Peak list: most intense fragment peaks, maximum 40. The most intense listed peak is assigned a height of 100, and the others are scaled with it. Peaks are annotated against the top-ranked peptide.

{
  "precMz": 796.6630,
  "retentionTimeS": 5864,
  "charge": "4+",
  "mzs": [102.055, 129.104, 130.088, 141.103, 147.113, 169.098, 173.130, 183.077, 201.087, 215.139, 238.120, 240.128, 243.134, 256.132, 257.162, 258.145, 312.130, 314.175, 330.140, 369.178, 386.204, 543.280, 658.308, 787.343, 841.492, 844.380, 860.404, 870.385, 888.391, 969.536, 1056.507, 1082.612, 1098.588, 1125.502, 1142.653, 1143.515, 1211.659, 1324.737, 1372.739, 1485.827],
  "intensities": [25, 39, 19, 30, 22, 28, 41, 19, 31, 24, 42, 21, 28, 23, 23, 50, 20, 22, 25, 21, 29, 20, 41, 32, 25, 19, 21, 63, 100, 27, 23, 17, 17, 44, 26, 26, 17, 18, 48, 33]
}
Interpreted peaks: [(147.113, "y1"), (1142.653, "y9"), (1372.739, "y11"), (1485.827, "y12"), (543.280, "b5"), (658.308, "b6"), (787.343, "b7"), (888.391, "b8"), (1143.515, "b11"), (129.104, "y1-18"), (130.088, "y1-17"), (257.162, "y2-18"), (258.145, "y2-17"), (386.204, "y3-18"), (314.175, "y5-18^2"), (169.098, "b2-17"), (870.385, "b8-18"), (1125.502, "b11-18"), (860.404, "a8"), (183.077, "internal EA-18"), (201.087, "internal EA"), (215.139, "internal LT"), (243.134, "internal IE"), (102.055, "E immonium")]
Best candidate: KGVEEDETPASIEAELLTEIRDLLQEQK
Posterior probability: 90%
Other possibilities: none found
PTMs: none
Elemental formula: C136H227N35O52
Precursor error: +1.1 ppm
Explained intensity: 68%
Cleavages seen: 9 of 27
Organism: Corynebacterium glutamicum
Stretches of unproven order: K1-E5, P9-S11, I12-L16, T18-E19, I20-Q27

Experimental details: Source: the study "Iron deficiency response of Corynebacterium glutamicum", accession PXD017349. Biological source: Corynebacterium glutamicum ATCC 13032. Conditions of this sample: strain: ATCC 13032; genotype: wild type; material: cells; medium: glucose minimal medium; time: late exponential phase; treatment: regular iron; dose: 36 µM iron. Protease for the digest: trypsin. The instrument was TripleTOF 6600.